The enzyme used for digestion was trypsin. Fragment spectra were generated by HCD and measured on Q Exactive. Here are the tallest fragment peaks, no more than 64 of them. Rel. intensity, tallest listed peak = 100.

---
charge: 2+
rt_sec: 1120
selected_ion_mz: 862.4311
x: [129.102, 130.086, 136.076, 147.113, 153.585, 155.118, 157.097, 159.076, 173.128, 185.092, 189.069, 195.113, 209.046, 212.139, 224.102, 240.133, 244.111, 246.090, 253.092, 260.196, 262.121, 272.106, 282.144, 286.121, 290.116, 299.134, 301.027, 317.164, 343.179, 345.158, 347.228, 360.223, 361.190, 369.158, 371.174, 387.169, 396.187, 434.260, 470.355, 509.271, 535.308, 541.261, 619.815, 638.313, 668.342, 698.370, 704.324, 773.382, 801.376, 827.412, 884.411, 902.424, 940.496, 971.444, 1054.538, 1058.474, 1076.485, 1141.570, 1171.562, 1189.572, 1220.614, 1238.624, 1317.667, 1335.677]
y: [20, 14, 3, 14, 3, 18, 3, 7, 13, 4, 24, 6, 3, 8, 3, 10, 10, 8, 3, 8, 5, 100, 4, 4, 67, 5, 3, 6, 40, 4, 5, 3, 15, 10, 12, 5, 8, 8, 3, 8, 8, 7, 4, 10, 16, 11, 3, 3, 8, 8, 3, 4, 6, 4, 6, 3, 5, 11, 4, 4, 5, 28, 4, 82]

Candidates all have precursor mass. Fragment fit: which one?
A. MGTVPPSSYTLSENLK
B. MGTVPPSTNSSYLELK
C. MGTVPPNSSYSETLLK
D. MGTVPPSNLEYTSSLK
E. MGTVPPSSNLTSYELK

D; MGTVPPSNLEYTSSLK. Matched b and y ions: 10 for A, 10 for B, 10 for C, 16 for D and 10 for E.

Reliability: 0.99
Annotated peaks: y1-H2O = 129.102, y1-NH3 = 130.086, immonium Y = 136.076, y1 = 147.113, internal PS-CO = 157.097, internal GT = 159.076, internal PS = 185.092, b2 = 189.069, internal PP = 195.113, y2 = 260.196, a3 = 262.121, b3-H2O = 272.106, internal PPS = 282.144, b3 = 290.116, internal PSN = 299.134, y3 = 347.228, b4-H2O = 371.174, internal PPSN = 396.187, y4 = 434.260, internal PPSNL = 509.271, y5 = 535.308, internal PSNLE = 541.261, y11^2 = 619.815, internal PPSNLE = 638.313, y12^2 = 668.342, y6 = 698.370, internal PSNLEY = 704.324, y7 = 827.412, y8 = 940.496, y9 = 1054.538, y10 = 1141.570, y11-H2O = 1220.614, y11 = 1238.624, y12-H2O = 1317.667, y12 = 1335.677